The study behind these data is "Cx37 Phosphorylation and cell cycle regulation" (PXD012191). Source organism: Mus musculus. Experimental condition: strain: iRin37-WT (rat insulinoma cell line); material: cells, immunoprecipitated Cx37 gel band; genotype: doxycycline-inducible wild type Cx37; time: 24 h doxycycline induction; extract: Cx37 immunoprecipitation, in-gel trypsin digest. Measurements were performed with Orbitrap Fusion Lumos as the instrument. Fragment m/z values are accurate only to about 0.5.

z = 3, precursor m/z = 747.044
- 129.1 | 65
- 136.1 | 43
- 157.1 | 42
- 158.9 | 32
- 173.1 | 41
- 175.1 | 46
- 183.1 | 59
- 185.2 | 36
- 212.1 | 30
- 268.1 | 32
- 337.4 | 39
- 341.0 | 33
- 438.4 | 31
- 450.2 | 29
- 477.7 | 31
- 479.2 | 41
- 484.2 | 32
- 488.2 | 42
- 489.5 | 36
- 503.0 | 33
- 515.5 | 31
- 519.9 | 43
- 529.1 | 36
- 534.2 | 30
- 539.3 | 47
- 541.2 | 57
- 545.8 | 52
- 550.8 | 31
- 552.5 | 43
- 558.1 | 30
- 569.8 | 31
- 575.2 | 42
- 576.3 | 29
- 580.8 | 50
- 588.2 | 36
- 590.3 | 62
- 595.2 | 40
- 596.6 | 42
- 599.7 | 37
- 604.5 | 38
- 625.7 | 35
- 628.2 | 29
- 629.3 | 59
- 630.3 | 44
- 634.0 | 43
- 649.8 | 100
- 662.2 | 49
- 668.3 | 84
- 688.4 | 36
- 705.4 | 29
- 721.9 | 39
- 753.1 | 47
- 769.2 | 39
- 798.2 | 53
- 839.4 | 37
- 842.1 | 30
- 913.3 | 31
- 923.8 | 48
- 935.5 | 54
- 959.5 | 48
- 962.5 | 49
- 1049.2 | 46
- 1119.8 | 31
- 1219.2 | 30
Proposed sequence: DRLVIT[+79.9663]YPHEHHALKSSR 0.55; or DRLVITY[+79.9663]PHEHHALKSSR 0.45
These differ only in where the modification sits.
Organism: Mus musculus
Measured neutral mass: 2238.110 Da
Annotation, assuming the first:
136.1 Y immonium
157.1 y1-H2O
175.1 y1
484.2 b4
488.2 y12+++
519.9 b8++
539.3 b9-H3PO4++
550.8 b13+++
588.2 b9++
590.3 y5
649.8 y11++
798.2 y7
935.5 y8